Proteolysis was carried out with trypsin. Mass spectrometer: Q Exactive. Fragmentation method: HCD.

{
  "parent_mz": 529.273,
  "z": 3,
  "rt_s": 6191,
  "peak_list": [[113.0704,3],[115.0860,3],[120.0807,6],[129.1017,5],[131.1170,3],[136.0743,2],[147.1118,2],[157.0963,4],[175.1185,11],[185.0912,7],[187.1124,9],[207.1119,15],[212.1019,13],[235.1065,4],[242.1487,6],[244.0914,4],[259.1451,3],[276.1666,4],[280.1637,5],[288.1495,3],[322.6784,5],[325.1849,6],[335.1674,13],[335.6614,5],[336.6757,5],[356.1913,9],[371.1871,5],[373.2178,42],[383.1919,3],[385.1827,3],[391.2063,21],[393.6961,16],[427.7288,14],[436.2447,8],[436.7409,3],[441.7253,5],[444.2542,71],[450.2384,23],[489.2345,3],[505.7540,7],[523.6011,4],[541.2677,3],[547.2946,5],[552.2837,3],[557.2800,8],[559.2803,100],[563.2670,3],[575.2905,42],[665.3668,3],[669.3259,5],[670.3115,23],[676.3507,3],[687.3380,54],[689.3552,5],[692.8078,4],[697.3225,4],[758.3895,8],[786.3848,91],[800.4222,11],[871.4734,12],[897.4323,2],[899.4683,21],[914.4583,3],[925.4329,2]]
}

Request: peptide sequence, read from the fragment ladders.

The precursor sits at m/z 529.273 with charge 3+, so the neutral mass is 1584.797 Da.

y series, C-terminal end first, starting from the mass of water plus a proton (19.018):
y1 175.1185: +156.1007 = R
y2 276.1666: +101.0481 = T
y3 373.2178: +97.0512 = P
y4 444.2542: +71.0364 = A
y5 559.2803: +115.0261 = D
y6 687.3380: +128.0577 = Q
y7 800.4222: +113.0842 = L/I
y8 914.4583: +114.0361 = N
Gap between the last y ion and the whole peptide (MH+): 671.35 = a gap, left open

b ions, from the N-terminus, starting at a proton (1.007):
b2 235.1065: +234.0992 = possibly A + Y, or F + S, or H + P (order not shown)
b3 391.2063: +156.0998 = R
b5 575.2905: +184.0842 = possibly P + S (order not shown)
b7 786.3848: +211.0943 = possibly N + P (order not shown)
b8 899.4683: +113.0835 = L/I

Across the two ladders, b 575.2905 to the complement of y 914.4583: 97.06 = P

These singly charged ions give only part of the sequence: [234.0992]R[184.0842]PNLQDAPTR. Read L as L or I.

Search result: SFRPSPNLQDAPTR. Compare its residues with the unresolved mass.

234.0992 = SF (calculated 234.100)
184.0842 = PS (calculated 184.085)
The whole peptide comes to 1584.801 Da, against 1584.797 measured.

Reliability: 0.99
Ions assigned: 559.2803 [y5]; 786.3848 [b7]; 444.2542 [y4]; 687.3380 [y6]; 575.2905 [b5]; 373.2178 [y3]; 670.3115 [y6-NH3]; 450.2384 [b8++]; 899.4683 [b8]; 391.2063 [b3]; 393.6961 [b7++]; 207.1119 [a2]; 335.1674 [y6-H2O++]; 212.1019 [PN internal]; 871.4734 [a8]; 175.1185 [y1]; 800.4222 [y7]; 187.1124 [y3++]; 356.1913 [y3-NH3]; 557.2800 [b5-H2O]; 758.3895 [a7]; 505.7540 [b9-NH3++]; 185.0912 [PS internal]; 325.1849 [PNL internal]; 120.0807 [immonium F]; 242.1487 [LQ internal]; 441.7253 [b8-NH3++]; 669.3259 [y6-H2O]; 336.6757 [b6++]; 547.2946 [a5]; 335.6614 [y6-NH3++]; 523.6011 [precursor-NH3+++]; 276.1666 [y2]; 157.0963 [PS-CO internal]; 244.0914 [QD internal]; 235.1065 [b2]; 676.3507 [y12++]; 541.2677 [y5-H2O]; 914.4583 [y8]; 563.2670 [b10-NH3++]; 385.1827 [b7-NH3++]; 288.1495 [b5++]; 897.4323 [y8-NH3]